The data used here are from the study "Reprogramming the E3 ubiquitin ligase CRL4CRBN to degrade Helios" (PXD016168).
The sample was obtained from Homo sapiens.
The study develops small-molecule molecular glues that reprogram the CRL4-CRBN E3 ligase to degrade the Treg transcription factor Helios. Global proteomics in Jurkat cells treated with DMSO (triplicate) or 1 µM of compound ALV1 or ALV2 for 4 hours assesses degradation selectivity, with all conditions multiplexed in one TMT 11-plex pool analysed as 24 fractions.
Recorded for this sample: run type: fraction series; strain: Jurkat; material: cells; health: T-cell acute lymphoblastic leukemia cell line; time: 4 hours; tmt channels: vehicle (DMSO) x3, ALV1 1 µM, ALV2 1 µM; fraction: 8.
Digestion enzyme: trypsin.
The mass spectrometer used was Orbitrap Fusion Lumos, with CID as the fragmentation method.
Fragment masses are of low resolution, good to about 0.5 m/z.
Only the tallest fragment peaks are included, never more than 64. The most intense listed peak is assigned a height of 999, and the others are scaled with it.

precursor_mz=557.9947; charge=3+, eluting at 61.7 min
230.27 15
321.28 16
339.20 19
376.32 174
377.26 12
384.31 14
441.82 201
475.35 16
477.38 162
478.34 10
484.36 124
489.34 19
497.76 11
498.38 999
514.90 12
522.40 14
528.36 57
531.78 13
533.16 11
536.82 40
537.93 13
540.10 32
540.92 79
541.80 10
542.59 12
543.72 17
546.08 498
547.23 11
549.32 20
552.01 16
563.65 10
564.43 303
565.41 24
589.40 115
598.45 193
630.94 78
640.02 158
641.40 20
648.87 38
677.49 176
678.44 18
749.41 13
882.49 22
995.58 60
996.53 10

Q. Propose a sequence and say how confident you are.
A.
- [+229.1629]-HLGTEDIISTK[+229.1629]: 99%

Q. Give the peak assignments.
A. 376.32 is y1; 477.38 is y2; 564.43 is y3; 677.49 is y4; 882.49 is b6; 441.82 is b6^2; 995.58 is b7; 498.38 is b7^2; 598.45 is b9^2; 648.87 is b10^2; 546.08 is b8-H2O^2; 589.40 is b9-H2O^2; 640.02 is b10-H2O^2; 377.26 is y1 M+1; 478.34 is y2 M+1; 565.41 is y3 M+1; 678.44 is y4 M+1; 996.53 is b7 M+1

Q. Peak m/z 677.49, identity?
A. The annotation at m/z 677.49 is y4, which stands for the last 4 residues (ISTK), charge 1+.

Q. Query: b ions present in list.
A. b6, b7, b9 and b10.

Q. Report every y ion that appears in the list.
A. y1, y2, y3 and y4.